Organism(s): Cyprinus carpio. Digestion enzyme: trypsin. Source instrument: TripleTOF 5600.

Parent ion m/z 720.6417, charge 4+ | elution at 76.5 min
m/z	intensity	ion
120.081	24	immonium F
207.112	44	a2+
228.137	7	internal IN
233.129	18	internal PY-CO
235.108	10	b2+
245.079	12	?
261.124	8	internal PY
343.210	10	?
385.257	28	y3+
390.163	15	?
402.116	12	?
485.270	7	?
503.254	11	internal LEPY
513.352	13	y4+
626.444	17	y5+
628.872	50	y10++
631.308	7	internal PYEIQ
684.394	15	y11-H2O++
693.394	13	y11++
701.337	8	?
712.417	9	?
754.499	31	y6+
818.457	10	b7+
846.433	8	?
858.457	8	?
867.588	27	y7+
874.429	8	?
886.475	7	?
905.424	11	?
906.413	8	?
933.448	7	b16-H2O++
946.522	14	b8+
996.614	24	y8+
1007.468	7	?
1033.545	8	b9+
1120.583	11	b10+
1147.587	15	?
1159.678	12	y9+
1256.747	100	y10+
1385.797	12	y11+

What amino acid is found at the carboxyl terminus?
Arginine (R)

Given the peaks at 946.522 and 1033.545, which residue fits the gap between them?
The interval measures 87.023 and matches serine (S), residue mass 87.032.

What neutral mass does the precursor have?
2878.538 Da, calculated as (m/z − 1.00728) × 4.

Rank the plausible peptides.
SFTINRVQSSFNLEPYEIQIKPLR
Estimated confidence: 0.99

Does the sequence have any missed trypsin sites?
n = 1; after R6.

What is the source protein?
Wu:fk65c09 (A0A8C1LME1), residues 161 to 184.

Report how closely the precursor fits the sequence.
Expected m/z 720.6408; deviation +1.2 ppm.